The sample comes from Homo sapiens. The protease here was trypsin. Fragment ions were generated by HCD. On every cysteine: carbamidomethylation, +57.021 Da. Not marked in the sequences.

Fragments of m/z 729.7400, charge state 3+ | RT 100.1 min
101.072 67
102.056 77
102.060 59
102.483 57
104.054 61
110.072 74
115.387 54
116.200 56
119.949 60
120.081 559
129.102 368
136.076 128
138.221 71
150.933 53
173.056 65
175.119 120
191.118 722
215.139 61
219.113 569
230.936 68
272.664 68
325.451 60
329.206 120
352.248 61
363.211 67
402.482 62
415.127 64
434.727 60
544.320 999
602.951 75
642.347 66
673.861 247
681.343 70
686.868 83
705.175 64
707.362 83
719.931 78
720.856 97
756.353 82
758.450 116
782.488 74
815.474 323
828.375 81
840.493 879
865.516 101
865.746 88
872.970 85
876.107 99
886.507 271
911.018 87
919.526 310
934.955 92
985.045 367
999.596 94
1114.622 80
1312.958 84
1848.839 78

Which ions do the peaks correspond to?
175.119 (y1 +R) | 544.320 (y5) | 272.664 (y5²⁺) | 329.206 (y6²⁺ +L) | 758.450 (y7 +T) | 815.474 (y8 +G) | 886.507 (y9 +A) | 999.596 (y10 +L) | 1114.622 (y11 +D) | 840.493 (y16²⁺) | 919.526 (y18²⁺ +GT) | 985.045 (y19²⁺ +M) | 219.113 (b2 +AF) | 686.868 (b13²⁺) | 911.018 (y18-NH3²⁺) | 642.347 (b12-H2O²⁺) | 191.118 (a2) | 215.139 (internal-TL) | 101.072 (Imm-Q) | 104.054 (Imm-M) | 120.081 (Imm-F)

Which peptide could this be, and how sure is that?
AFMGTPVQKLDLAGTLPGSKR - very strong